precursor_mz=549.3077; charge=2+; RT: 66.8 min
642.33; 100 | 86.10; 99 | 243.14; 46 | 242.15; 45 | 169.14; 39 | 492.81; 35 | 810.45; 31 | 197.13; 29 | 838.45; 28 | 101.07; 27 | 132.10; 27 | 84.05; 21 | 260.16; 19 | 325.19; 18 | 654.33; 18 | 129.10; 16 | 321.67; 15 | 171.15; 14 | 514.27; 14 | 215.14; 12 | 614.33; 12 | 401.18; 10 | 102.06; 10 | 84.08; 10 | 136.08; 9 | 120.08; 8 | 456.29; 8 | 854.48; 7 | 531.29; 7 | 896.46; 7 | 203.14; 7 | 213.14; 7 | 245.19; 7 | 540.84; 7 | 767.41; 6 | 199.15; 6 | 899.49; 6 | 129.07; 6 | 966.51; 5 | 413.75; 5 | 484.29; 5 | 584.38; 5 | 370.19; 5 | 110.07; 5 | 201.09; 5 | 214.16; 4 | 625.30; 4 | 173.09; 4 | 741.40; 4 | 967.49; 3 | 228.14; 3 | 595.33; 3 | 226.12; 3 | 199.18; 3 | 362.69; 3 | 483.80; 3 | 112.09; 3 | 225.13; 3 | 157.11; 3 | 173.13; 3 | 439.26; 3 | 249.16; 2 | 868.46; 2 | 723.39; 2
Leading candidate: REDLQPVQI (confidence 99%)
Mods: none
Calculated monoisotopic mass: 1096.5877 Da
Precursor mass error: +12.0 ppm
Share of listed intensity explained: 70%
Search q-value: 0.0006
Source protein: Importin-4 (IPO4, Q8TEX9)
Position in protein: 534-542
Species: Homo sapiens
Measured neutral mass: 1096.601 Da
Order not fixed by the main ion series: R1-D3
Marked peaks: y1+ (132.10), y2+ (260.16), y4+ (456.29), b3+ (401.18), b4+ (514.27), b5+ (642.33), b5++ (321.67), b6++ (370.19), b7+ (838.45), b8+ (966.51), y2-H2O+ (242.15), y2-NH3+ (243.14), y4-NH3+ (439.26), b5-NH3+ (625.30), a5+ (614.33), a7+ (810.45), int PV-CO (169.14), int PV (197.13), int QP (226.12), int VQ (228.14), int QPV (325.19), Imm-E-H2O (84.05), Imm-L/I (86.10), Imm-Q (101.07), Imm-E (102.06), Imm-R-NH3 (112.09)

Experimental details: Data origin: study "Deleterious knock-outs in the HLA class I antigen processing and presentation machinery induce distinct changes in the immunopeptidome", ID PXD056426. Source species: Homo sapiens. These peptides were analyzed without prior protease digestion. The peptide ions were fragmented by HCD; the mass spectrometer was Q Exactive HF.